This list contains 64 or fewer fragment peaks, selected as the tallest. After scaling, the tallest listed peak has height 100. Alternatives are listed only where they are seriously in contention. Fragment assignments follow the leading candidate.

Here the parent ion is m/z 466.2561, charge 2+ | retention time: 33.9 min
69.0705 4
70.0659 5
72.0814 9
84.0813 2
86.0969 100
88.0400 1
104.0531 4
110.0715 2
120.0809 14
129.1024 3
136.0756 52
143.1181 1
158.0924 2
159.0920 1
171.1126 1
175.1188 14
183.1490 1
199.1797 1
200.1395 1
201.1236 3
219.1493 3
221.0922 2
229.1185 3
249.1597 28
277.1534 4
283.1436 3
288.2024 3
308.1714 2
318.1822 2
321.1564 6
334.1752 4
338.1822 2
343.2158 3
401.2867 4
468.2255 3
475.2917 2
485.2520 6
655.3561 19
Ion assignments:
175.1188 y1
338.1822 y2
485.2520 y3
655.3561 y5
277.1534 b2
334.1752 b3
158.0924 y1-17
321.1564 y2-17
468.2255 y3-17
249.1597 a2
143.1181 int(GI-28)
171.1126 int(GI)
221.0922 int(YG)
318.1822 int(GIF)
86.0969 imm L/I
120.0809 imm F
136.0756 imm Y
Best candidate: IYGIFYR
Conf.: 98%
Modifications: none; Molecular formula: C47H66N10O10; Neutral mass: 930.498 Da; Residues whose order the peaks leave open: I1-Y2

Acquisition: Protease: trypsin. The instrument was Q Exactive.